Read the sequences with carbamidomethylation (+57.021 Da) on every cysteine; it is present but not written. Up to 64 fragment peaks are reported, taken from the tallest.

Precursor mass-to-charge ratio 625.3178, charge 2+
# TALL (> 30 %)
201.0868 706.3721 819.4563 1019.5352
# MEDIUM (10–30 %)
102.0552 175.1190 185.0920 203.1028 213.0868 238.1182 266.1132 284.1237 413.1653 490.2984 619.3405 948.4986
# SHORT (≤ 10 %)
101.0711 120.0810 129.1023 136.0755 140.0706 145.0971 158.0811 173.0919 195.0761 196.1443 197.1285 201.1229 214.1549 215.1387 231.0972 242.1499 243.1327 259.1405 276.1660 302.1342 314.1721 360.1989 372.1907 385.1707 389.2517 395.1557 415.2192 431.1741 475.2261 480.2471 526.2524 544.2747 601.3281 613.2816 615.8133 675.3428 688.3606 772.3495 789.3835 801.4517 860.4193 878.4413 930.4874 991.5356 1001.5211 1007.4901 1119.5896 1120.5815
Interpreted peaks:
706.3721: y6
819.4563: y7
201.0868: internal AE
1019.5352: y9
948.4986: y8
619.3405: y5
490.2984: y4
413.1653: b4-18
213.0868: b2-18
102.0552: a1
284.1237: b3-18
203.1028: a2
175.1190: y1
302.1342: b3
231.0972: b2
173.0919: internal TA
276.1660: y2
930.4874: y8-18
431.1741: b4
389.2517: y3
688.3606: y6-18
215.1387: internal TL
197.1285: internal TL-18
314.1721: internal AEL
801.4517: y7-18
145.0971: internal TA-28
526.2524: b5-18
1120.5815: y10
201.1229: internal LS
243.1327: internal EL
415.2192: internal TAEL
259.1405: y2-17
1001.5211: y9-18
613.2816: b6-18
601.3281: y5-18
Sequence: ETAELSETLTR [very high, 99%]
PTMs: none
Monoisotopic mass: 1248.6198 Da
Precursor mass error: +1.0 ppm
Intensity explained: 79%
Cleavages seen: 10 of 10
Protein match: Phostensin (PPP1R18, Q6NYC8)
Protein positions: 291-301
Order not fixed by the main ion series: none

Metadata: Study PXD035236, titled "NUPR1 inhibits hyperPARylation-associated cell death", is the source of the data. Biological source: Homo sapiens. Conditions of this sample: strain: MiaPaCa-2; material: cell lysate immunoprecipitate; genotype: Flag-NUPR1 overexpression; treatment: glucose starvation; time: 24 h; extract: anti-Flag immunoprecipitation. Digestion of the proteins employed trypsin. MS2 spectra: HCD, acquired on Q Exactive Plus.